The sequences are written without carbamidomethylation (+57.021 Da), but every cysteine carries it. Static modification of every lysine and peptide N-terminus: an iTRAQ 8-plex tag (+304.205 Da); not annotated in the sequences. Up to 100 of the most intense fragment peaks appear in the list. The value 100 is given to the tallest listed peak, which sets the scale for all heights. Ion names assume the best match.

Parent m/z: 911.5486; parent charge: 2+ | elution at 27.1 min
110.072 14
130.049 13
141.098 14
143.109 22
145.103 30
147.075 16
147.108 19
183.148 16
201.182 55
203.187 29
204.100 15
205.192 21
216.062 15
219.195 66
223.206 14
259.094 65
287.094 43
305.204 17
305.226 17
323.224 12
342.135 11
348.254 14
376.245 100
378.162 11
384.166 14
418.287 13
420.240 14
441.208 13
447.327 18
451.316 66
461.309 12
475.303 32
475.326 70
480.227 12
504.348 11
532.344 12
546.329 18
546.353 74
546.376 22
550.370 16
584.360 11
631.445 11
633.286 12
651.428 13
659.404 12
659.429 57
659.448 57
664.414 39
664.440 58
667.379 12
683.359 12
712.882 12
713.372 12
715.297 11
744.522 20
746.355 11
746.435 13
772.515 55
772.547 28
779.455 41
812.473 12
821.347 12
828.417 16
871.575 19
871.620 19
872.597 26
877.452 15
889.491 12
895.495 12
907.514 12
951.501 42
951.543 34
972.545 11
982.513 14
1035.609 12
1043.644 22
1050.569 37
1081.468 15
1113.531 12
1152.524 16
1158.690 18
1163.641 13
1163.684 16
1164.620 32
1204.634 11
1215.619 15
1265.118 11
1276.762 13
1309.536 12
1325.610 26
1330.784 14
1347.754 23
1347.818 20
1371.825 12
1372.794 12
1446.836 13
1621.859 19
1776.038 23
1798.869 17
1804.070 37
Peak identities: 451.316 y_1 +K; 779.455 y_4 +NN(+0.98)V; 951.501 y_6 +GD; 1050.569 y_7 +V; 1163.641 y_8 +I; 1276.762 y_9 +L; 1347.754 y_10 +A; 1446.836 y_11 +V; 376.245 b_1 +A; 475.326 b_2 +V; 546.353 b_3 +A; 659.448 b_4 +L; 772.515 b_5 +I; 871.575 b_6 +V; 1043.644 b_8 +GD; 877.452 y_5-NH3; 348.254 a_1; 447.327 a_2; 631.445 a_4; 744.522 a_5
Candidate: AVALIVGDNN(+0.98)VK
How sure: 65%
Competing matches: AVALIVGDN(+0.98)NVK [30%]
The doubt is over which residue is modified.

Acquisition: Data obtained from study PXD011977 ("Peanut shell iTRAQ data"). Derived from Arachis hypogaea. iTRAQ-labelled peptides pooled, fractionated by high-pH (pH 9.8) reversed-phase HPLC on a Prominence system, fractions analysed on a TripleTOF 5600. The sample: run type: fraction series; material: shell; extract: high-pH reversed-phase peptide fraction; itraq channels: mixed treatment conditions. Proteins were subjected to digestion with trypsin. Spectrometer: TripleTOF 5600.